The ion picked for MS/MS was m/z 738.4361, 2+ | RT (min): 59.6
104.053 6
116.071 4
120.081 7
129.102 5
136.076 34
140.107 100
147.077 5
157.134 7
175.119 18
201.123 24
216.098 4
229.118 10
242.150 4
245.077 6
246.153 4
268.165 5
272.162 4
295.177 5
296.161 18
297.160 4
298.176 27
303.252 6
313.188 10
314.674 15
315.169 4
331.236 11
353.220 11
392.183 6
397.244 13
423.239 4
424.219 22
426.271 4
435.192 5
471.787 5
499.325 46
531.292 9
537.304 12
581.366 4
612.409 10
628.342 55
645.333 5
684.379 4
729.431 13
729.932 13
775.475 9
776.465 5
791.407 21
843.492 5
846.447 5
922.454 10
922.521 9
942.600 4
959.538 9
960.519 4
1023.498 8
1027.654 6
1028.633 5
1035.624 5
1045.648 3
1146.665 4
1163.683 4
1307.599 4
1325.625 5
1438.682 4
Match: QK[Propionyl]QLFYLPAK[Propionyl]K
Probability correct: 0.90
Molecular formula: C72H114N16O17
Precursor mass error: +1.9 ppm
Matched intensity: 38%
Protein: Mortality factor 4-like protein 1 (MORF4L1, Q9UBU8)
Location: 217-227
Organism: Homo sapiens
Residues whose order the peaks leave open: Q1-K2, L4-F5, P8-A9, K10-K11
Peaks accounted for: y2 = 331.24 | y4 = 499.33 | y5 = 612.41 | y6 = 775.48 | y8 = 1035.62 | y9 = 1163.68 | b2 = 313.19 | y1-H2O = 129.10 | y9-NH3 = 1146.67 | b2-H2O = 295.18 | b2-NH3 = 296.16 | b3-H2O = 423.24 | b3-NH3 = 424.22 | b4-NH3 = 537.30 | b5-NH3 = 684.38 | b6-H2O = 846.45 | b7-H2O = 959.54 | b7-NH3 = 960.52 | prec-H2O^2+ = 729.43 | int(PAK[Propionyl]) = 353.22 | int(K[Propionyl]QL) = 426.27 | immonium F = 120.08 | immonium Y = 136.08 | prec-H2O^2+ iso1 = 729.93

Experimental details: The analysed material came from Homo sapiens. Experimental condition: strain: U2OS; material: cells (histone gel bands from total extract). The protease used was trypsin. The peptide ions were fragmented by HCD; the mass spectrometer was Q Exactive HF.